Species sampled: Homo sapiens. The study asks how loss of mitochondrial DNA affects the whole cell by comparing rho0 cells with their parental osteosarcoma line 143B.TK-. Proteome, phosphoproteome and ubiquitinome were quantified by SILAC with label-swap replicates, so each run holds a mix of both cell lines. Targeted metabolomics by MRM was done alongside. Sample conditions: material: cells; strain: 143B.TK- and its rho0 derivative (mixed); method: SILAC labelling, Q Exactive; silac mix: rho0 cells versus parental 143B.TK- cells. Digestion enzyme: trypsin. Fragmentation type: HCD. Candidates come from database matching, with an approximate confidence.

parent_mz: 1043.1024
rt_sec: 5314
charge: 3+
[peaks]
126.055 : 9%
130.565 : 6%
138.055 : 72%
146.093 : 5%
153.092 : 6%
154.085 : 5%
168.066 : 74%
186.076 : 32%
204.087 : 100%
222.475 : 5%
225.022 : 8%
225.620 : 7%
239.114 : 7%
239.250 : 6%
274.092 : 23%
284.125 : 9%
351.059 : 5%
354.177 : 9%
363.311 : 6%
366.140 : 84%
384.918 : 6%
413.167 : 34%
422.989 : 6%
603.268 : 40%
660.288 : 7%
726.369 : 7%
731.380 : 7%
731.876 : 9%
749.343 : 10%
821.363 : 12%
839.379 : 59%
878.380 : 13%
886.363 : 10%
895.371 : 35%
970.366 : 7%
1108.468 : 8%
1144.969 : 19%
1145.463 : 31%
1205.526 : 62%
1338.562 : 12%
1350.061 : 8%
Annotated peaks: 153.092 = y3 2+; 284.125 = b3; 413.167 = b4; 603.268 = y12 2+; 660.288 = y13 2+; 749.343 = y8; 821.363 = b8-H2O; 839.379 = b8; 878.380 = y9; 886.363 = y17-H2O 2+; 895.371 = y17 2+; 1108.468 = b11; 1144.969 = y22 2+; 1145.463 = y22 2+ M+1; 1205.526 = y12; 1338.562 = b13
Candidate: DPAEPETVPDGETPEDENPTEEGADNSSAK
Estimated confidence: fairly high, 90%
Next best: nothing close
Share of listed intensity explained: 42%
From protein: Probable RNA-binding protein 19 (RBM19, Q9Y4C8)
Protein positions: 683-712
Measured neutral mass: 3126.285 Da
Residues the ladder does not order: D1-A3, P5-V8, P9-G11, E12-T13, P14-E17, P19-E21, G23-S27, S28-K30